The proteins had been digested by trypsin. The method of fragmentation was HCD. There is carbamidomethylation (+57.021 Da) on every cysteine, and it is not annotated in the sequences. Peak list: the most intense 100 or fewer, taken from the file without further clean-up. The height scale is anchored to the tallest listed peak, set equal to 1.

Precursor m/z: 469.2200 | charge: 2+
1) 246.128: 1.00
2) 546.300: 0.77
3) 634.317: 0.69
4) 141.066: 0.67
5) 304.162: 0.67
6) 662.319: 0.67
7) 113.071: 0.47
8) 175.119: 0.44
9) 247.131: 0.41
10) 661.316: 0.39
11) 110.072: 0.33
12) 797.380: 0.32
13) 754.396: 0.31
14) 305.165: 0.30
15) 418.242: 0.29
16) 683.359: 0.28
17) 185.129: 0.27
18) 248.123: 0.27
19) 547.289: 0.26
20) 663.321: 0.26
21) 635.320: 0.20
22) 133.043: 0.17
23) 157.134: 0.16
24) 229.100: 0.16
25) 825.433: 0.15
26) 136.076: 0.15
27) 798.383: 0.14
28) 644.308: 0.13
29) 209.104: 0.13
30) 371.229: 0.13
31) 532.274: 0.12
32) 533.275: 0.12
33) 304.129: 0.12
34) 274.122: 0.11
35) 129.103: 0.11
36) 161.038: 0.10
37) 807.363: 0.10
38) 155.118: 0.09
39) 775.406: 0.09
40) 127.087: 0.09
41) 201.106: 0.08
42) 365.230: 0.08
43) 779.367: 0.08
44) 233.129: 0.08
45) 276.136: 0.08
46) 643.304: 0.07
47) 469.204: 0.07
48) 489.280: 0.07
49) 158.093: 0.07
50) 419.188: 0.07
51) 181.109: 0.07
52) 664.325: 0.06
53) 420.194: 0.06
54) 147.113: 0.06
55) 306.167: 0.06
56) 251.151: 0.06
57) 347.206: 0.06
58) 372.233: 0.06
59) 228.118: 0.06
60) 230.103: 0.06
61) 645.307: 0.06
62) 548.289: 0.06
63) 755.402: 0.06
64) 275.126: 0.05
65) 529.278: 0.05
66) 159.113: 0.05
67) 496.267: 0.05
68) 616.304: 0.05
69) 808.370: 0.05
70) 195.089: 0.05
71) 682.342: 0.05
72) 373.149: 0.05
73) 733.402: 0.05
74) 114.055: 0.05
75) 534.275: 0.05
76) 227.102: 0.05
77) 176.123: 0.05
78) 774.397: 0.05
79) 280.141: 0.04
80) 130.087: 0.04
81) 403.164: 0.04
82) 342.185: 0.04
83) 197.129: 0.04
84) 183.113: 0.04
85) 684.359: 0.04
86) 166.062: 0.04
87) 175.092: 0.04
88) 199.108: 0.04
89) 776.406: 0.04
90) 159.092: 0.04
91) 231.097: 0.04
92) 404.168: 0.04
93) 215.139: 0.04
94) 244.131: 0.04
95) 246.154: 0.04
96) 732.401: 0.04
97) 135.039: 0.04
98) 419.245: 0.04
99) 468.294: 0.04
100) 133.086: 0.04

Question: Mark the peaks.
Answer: y1 at 175.119; y2 at 246.154; y3 at 347.206; y4 at 418.242; y5 at 547.289; y6 at 634.317; y7 at 797.380; b1 at 141.066; b2 at 304.129; y1-NH3 at 158.093; y5-H2O at 529.278; y6-H2O at 616.304; y7-H2O at 779.367; b3-H2O at 373.149; a1 at 113.071; a2 at 276.136; int. ATA at 244.131; immonium Y at 136.076; y1 isotope at 176.123; y4 isotope at 419.245; y5 isotope at 548.289; y6 isotope at 635.320; y7 isotope at 798.383

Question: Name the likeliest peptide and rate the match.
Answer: [Carbamyl]-PYSEATAR
Certainty: 0.90

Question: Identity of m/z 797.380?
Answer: m/z 797.380 is assigned as y7, that is, the last 7 residues (YSEATAR), charge 1+.

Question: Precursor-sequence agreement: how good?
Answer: Using the theoretical m/z of 469.2223, one obtains an error of -5.0 ppm.

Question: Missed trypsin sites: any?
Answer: Missed cleavages: none.